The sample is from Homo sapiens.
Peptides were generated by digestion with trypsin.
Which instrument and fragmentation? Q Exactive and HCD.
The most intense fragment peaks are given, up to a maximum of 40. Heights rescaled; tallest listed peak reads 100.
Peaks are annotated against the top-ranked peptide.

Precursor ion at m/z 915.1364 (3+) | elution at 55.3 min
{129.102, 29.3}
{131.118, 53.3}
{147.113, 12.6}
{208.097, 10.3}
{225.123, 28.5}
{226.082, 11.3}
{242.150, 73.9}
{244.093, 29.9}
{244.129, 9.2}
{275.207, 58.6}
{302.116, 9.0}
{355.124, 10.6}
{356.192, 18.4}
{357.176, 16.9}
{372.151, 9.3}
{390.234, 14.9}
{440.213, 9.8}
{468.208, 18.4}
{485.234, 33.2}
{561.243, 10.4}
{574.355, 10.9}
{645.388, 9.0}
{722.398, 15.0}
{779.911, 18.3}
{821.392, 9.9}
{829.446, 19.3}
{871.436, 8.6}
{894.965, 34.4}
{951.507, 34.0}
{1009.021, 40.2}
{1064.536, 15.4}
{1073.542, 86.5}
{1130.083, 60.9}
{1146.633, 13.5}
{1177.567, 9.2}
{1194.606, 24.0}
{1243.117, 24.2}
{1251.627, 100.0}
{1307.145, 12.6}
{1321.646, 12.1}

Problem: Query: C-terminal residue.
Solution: K, that is, lysine.

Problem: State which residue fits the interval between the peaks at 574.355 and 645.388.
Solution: The gap comes to 71.033. The residue that fits is alanine (A), residue mass 71.037.

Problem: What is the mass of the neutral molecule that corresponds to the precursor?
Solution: 2742.387 Da; that is (m/z − 1.00728) times 3.

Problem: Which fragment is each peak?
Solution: 129.102 (y1-H2O), 147.113 (y1), 225.123 (b2-NH3), 226.082 (internal NE-H2O), 242.150 (b2), 244.093 (internal NE), 244.129 (internal DK), 275.207 (y2), 356.192 (b3), 357.176 (internal NEI), 372.151 (internal QNE), 390.234 (y3), 468.208 (b4-NH3), 485.234 (b4), 574.355 (y5), 645.388 (y6), 722.398 (y14 2+), 779.911 (y15 2+), 829.446 (y16 2+), 894.965 (y17 2+), 951.507 (y18 2+), 1009.021 (y19 2+), 1064.536 (y20-H2O 2+), 1073.542 (y20 2+), 1130.083 (y21 2+), 1194.606 (y22 2+), 1243.117 (y23-NH3 2+), 1251.627 (y23 2+), 1307.145 (y24-NH3 2+)

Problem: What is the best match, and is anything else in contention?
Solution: LQNEIEDLMVDVERSNAAAAALDKK
Estimated confidence: secure, 99%

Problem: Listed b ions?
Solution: b2, b3 and b4.

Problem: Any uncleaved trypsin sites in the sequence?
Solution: 2, namely after R14 and K24.